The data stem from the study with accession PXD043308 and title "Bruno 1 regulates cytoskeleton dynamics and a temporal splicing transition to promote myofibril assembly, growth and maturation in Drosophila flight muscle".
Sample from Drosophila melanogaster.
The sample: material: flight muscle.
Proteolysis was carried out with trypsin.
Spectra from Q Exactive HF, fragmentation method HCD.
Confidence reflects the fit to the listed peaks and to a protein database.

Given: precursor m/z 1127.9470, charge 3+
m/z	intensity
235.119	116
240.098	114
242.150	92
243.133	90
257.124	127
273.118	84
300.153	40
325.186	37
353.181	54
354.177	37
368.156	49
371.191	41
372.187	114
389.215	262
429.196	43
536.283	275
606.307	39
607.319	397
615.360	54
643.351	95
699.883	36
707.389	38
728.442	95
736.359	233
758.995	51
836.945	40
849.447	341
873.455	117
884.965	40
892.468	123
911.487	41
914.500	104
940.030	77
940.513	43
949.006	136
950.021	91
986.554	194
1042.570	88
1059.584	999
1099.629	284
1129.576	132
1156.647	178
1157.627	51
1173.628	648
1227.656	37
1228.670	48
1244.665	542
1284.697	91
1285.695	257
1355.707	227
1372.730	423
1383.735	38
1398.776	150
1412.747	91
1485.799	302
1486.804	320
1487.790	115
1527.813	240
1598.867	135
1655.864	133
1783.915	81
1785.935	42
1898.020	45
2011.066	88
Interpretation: GSGAVPHPAVLIGELEQQLLQANPILEAFGNAK, probability 99%
Calculated monoisotopic mass: 3380.8092 Da
Precursor mass error: +2.9 ppm
Protein match: LP03737p1 (zip-RC, J7JVR0)
Species: Drosophila melanogaster
Observed mass: 3380.819 Da
Stretches of unproven order: G1-A4, P6-H7, P8-V10, P24-I25, G30-K33
Labelled peaks:
y4 389.215
y5 +F 536.283
y6 +A 607.319
y7 +E 736.359
y8 +L 849.447
y10 +PI 1059.584
y11 +N 1173.628
y12 +A 1244.665
y13 +Q 1372.730
y14 +L 1485.799
y15 +L 1598.867
b4 273.118
b5 +V 372.187
b7 +PH 606.307
b10 +PAV 873.455
b11 +L 986.554
b12 +I 1099.629
b13 +G 1156.647
b14 +E 1285.695
b14++ 643.351
b15 +L 1398.776
b15++ 699.883
b16 +E 1527.813
b17 +Q 1655.864
b18 +Q 1783.915
b18++ 892.468
b19++ +L 949.006
y10-NH3 1042.570
y12-NH3 1227.656
y13-NH3 1355.707
b5-H2O 354.177
b19-NH3++ 940.513
int(PH) 235.119
int(QL) 242.150
int(EL) 243.133
int(QQ) 257.124
int(IGE) 300.153
int(NPI) 325.186
int(LEQ-H2O) 353.181
int(LEQ) 371.191
int(GELE) 429.196
int(PHPAVL) 615.360
y12-NH3 isotope 1228.670
y14 isotope 1486.804